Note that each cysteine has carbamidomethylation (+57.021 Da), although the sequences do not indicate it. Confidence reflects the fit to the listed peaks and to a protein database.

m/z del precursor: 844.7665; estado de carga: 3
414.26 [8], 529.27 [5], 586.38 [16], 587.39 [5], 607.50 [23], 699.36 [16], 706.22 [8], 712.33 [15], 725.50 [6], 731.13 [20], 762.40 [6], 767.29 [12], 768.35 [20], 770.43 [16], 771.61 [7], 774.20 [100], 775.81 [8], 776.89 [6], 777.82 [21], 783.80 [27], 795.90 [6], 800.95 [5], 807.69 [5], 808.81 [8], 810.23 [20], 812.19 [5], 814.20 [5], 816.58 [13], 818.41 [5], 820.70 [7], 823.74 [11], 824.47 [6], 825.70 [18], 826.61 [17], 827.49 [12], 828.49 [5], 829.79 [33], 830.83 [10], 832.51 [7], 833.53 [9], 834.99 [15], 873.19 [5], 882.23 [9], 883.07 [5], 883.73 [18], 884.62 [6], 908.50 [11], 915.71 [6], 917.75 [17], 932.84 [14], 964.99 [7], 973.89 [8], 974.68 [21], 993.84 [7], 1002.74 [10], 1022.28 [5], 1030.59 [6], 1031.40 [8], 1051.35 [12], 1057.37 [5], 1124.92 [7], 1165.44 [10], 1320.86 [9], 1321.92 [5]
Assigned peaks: y4 = 414.26, y5 +D = 529.27, y6 +G = 586.38, y7 +I = 699.36, y8 +A = 770.43, y9 +I = 883.73, y16(2+) = 820.70, y22(2+) = 1124.92, b14(2+) = 725.50, b15(2+) +T = 775.81, b16(2+) +V = 825.70, b17(2+) +I = 882.23, b18(2+) +A = 917.75, b19(2+) +I = 973.89, b20(2+) +G = 1002.74, b23(2+) +DPL = 1165.44, b16-18(2+) = 816.58, b18-18(2+) = 908.50, y21(2+) or b21-18(2+) = 1051.35, y6 13C = 587.39, y8 13C = 771.61, y9 13C = 884.62
ID: VANFGDSSDLRTGETVIAIGDPLGK
ID confidence: 99%
Chemical formula: C109H178N30O39; Calculated mass: 2531.2867 Da; Error: -3.6 ppm; Explained intensity: 30%; Measured neutral mass: 2531.278 Da

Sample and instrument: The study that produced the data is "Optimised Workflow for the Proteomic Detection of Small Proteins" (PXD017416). The biological material was derived from Bacillus subtilis subsp. subtilis str. 168. Sample conditions: strain: 168 trp+; material: cells (intracellular proteins); extract: Lys-C digest; method: LTQ Orbitrap Elite, CID. Note that fragmentation was by CID. The fragment scans are low resolution (about ±0.5 m/z).